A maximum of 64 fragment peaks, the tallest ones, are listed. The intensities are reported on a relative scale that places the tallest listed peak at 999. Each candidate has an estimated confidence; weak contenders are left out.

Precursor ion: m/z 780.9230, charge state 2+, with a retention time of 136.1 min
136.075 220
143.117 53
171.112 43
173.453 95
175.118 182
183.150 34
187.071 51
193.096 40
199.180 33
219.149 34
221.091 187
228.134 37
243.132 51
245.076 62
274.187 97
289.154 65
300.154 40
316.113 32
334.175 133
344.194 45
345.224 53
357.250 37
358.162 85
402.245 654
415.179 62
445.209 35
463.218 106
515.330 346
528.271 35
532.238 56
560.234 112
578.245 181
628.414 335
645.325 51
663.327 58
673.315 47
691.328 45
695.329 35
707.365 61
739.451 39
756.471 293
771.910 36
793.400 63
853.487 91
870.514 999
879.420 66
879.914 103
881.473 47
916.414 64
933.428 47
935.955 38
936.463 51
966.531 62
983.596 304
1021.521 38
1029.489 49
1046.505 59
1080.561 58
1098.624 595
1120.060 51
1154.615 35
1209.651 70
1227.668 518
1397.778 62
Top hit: YGIEDINQLIGAVR
Est. probability: 99%
Could also be: -
Formula: C69H113N19O22 | Mass error: +0.4 ppm | Explained intensity: 82% | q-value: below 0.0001 | Taxon: Enterocloster citroniae
Peak assignments:
175.118	y1 +R
274.187	y2 +V
345.224	y3 +A
402.245	y4 +G
515.330	y5 +I
628.414	y6 +L
756.471	y7 +Q
870.514	y8 +N
983.596	y9 +I
1098.624	y10 +D
1227.668	y11 +E
1397.778	y13 +GI
221.091	b2 +YG
334.175	b3 +I
463.218	b4 +E
578.245	b5 +D
691.328	b6 +I
933.428	b8 +NQ
1046.505	b9 +L
739.451	y7-NH3
853.487	y8-NH3
1209.651	y11-H2O
445.209	b4-H2O
560.234	b5-H2O
673.315	b6-H2O
1029.489	b9-NH3
193.096	a2
771.910	p-H2O^2
143.117	internal GI-CO
171.112	internal GI
228.134	internal IN
243.132	internal IE
245.076	internal ED
300.154	internal GIE
358.162	internal IED
415.179	internal GIED
136.075	immonium Y

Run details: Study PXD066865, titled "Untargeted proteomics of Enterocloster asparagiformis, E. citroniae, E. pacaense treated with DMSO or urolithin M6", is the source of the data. The sample: material: cell lysate; treatment: vehicle (DMSO); time: 4 h. Protease used: trypsin. The instrument was Orbitrap Fusion.